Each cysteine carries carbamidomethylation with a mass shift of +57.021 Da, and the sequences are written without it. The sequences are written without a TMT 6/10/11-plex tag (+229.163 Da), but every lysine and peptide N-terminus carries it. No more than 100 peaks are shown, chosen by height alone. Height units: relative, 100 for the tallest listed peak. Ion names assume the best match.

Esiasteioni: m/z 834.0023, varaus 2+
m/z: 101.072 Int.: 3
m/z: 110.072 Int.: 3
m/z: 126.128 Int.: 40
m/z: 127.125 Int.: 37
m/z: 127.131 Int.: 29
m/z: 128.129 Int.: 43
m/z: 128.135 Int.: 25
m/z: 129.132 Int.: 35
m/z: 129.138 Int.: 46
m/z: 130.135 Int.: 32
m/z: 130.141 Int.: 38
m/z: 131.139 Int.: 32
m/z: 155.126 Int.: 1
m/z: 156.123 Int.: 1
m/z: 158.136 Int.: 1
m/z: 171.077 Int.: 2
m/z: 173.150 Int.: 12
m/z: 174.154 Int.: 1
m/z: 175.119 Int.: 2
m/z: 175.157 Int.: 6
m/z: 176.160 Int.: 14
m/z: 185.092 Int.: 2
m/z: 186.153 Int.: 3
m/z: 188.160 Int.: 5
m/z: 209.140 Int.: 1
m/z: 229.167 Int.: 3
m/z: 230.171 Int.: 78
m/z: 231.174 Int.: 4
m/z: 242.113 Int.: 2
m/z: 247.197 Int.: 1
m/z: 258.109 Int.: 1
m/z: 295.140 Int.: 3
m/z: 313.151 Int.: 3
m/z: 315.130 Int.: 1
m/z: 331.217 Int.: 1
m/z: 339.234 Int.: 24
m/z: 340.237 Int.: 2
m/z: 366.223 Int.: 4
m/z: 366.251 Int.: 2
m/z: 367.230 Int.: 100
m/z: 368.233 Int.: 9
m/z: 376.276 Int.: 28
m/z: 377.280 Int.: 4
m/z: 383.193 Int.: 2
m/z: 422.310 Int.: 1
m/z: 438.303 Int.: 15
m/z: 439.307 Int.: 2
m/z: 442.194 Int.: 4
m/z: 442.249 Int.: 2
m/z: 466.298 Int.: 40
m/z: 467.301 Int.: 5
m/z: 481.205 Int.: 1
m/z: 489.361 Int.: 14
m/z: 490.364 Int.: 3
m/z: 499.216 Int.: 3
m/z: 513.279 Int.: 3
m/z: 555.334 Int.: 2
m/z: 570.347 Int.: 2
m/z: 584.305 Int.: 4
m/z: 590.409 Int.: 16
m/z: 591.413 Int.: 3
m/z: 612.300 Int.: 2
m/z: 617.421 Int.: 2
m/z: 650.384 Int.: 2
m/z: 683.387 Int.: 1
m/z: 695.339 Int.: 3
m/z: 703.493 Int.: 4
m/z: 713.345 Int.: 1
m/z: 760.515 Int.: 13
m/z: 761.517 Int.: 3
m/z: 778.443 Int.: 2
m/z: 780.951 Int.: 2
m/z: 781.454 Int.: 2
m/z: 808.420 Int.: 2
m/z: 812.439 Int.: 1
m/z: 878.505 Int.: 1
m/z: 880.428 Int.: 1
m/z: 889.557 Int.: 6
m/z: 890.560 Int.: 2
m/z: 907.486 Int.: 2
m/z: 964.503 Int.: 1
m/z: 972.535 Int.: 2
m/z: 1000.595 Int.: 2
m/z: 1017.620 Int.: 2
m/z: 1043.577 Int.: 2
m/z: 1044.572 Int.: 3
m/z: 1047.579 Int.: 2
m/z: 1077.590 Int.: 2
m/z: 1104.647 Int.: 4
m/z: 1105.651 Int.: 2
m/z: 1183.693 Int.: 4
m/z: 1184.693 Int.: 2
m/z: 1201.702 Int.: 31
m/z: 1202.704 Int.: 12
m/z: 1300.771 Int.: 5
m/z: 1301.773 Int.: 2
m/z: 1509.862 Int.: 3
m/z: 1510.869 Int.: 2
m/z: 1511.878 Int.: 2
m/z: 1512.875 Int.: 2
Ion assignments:
376.276 → y1
489.361 → y2
590.409 → y3
703.493 → y4
760.515 → y5
889.557 → y6
1017.620 → y7
1104.647 → y8
1201.702 → y9
1300.771 → y10
367.230 → b1
466.298 → b2
650.384 → b4
778.443 → b5
907.486 → b6
964.503 → b7
1077.590 → b8
1000.595 → y7-NH3
1183.693 → y9-H2O
339.234 → a1
438.303 → a2
185.092 → internal PS
258.109 → internal QE
295.140 → internal PSQ-H2O
313.151 → internal PSQ
315.130 → internal QEG
442.194 → internal PSQE
499.216 → internal PSQEG
612.300 → internal PSQEGL
101.072 → Q immonium
110.072 → H immonium
230.171 → cleaved tag
126.128 → tag reporter
127.125 → tag reporter
127.131 → tag reporter
128.129 → tag reporter
128.135 → tag reporter
129.132 → tag reporter
129.138 → tag reporter
130.135 → tag reporter
130.141 → tag reporter
131.139 → tag reporter
231.174 → cleaved tag isotope
340.237 → a1 isotope
368.233 → b1 isotope
377.280 → y1 isotope
439.307 → a2 isotope
467.301 → b2 isotope
490.364 → y2 isotope
591.413 → y3 isotope
761.517 → y5 isotope
890.560 → y6 isotope
1105.651 → y8 isotope
1184.693 → y9-H2O isotope
1202.704 → y9 isotope
1301.773 → y10 isotope
Candidate sequences:
  HVPSQEGLTLK (confidence 99%)
Calculated monoisotopic mass: 1665.9820 Da; Backbone bonds with an ion: 10 of 10; From protein: Obscurin (Obscn, A2AAJ9); Residues: 3393-3403; Species: Mus musculus; Observed mass: 1665.990 Da; Order taken from the database: none

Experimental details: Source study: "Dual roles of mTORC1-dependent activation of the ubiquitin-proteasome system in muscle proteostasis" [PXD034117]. Sample from Mus musculus. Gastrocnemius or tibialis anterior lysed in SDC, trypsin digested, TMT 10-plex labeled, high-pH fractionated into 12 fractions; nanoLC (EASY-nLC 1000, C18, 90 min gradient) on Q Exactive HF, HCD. Experimental condition: material: skeletal muscle. Peptides were produced with trypsin as the protease. Run on Q Exactive HF.